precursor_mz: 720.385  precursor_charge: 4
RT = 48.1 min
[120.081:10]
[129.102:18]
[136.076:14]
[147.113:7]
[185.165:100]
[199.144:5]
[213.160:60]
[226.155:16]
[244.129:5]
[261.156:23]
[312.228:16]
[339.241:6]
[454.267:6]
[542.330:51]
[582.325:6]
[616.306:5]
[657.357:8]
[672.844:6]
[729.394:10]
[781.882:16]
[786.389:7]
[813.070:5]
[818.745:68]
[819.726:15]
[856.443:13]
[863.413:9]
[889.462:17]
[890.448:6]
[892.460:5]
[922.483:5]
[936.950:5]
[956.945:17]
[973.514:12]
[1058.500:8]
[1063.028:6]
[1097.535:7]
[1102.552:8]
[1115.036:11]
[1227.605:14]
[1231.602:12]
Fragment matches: y1 +K at 147.113, y2 +N at 261.156, y5 +PAI at 542.330, y6 +D at 657.357, y9 +GMK at 973.514, y10 +E at 1102.552, y11 +E at 1231.602, y11^2+ at 616.306, y12^2+ +I at 672.844, y14^2+ +SM at 781.882, y15^2+ +Y at 863.413, y16^2+ +F at 936.950, y18^2+ +DQ at 1058.500, y19^2+ +I at 1115.036, y20^3+ +K at 786.389, y21^2+ +P at 1227.605, y21^3+ at 818.745, y22^3+ +L at 856.443, y23^3+ +V at 889.462, y24^3+ +V at 922.483, b2 +IV at 213.160, b3 +V at 312.228, y1-H2O at 129.102, y2-NH3 at 244.129, a2 at 185.165, internal VV at 199.144, internal PK at 226.155, internal LPK at 339.241, internal PKID at 454.267, internal PKIDQ at 582.325, internal PKIDQF at 729.394, immonium F at 120.081, immonium Y at 136.076
Rank 1: IVVLPKIDQFYSMIEEGMKDPAINK [0.99]
PTMs: none
Monoisotopic mass: 2877.5020 Da
Explained intensity: 90%
Bond coverage: 18 of 24
Organism: Cellulophaga lytica

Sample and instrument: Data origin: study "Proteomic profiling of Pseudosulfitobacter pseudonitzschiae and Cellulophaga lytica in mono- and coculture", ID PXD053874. The study covers Cellulophaga lytica and Pseudosulfitobacter pseudonitzschiae. Sample details: material: cells from agar colonies; medium: RMAR agar (1.2% agar). The protease used was trypsin. Mass spectrometer: Orbitrap Exploris 480. Fragmentation method: HCD.